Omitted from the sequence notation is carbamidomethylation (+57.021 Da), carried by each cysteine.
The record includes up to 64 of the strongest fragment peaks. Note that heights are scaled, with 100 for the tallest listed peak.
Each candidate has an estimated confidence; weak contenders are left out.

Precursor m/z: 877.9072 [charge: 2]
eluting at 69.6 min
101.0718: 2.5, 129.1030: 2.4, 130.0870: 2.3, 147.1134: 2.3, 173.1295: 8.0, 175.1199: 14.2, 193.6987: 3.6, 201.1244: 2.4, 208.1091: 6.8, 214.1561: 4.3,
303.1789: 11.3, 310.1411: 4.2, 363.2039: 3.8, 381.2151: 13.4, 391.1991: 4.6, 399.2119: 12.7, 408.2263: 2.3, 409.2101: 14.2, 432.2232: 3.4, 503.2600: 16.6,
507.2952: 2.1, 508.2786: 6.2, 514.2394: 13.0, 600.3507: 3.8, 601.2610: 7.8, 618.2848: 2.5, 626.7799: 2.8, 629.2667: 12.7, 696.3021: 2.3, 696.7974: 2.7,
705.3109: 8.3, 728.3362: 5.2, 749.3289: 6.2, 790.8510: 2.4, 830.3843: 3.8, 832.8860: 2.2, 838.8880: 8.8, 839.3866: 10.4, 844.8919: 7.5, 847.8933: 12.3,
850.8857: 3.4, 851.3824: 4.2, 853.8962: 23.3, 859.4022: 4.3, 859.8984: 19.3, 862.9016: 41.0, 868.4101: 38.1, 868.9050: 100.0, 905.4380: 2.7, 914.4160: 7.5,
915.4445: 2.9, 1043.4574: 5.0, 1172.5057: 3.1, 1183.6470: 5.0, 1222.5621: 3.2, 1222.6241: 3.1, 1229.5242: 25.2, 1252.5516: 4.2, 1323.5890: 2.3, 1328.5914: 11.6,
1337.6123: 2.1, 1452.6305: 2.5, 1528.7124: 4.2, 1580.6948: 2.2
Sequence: QPTVVGEEWVDDHSR picked at isotope +1
Confidence in the match: leaning
Lower-ranked matches: Q[Deamidated]PTVVGEEWVDDHSR (doubtful)
The 1 Da shift has two readings: isotope or deamidation.
From protein: Cornulin (CRNN, Q9UBG3)
Residues: 434-448
Species: Homo sapiens
Precursor neutral mass: 1753.800 Da (M+1 peak)
Annotation (first sequence): a1 (101.07), int(TV-CO) (173.13), y1 (175.12), int(TV) (201.12), b2-H2O (208.11), b3-NH3 (310.14), y3 (399.21), b4-H2O (408.23), b4-NH3 (409.21), b5-H2O (507.30), b5-NH3 (508.28), y4 (514.24), y5 (629.27), y6 (728.34), parent-H2O++ (868.41), parent-NH3++ (868.91), y7 (914.42), y8 (1043.46), y9 (1172.51), y10 (1229.52), y11 (1328.59), b12-H2O (1337.61), y13 (1528.71)

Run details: The sample originates from Homo sapiens. The sample: material: saliva; clinical group: healthy. The digestion used trypsin. For these spectra the fragmentation method was HCD.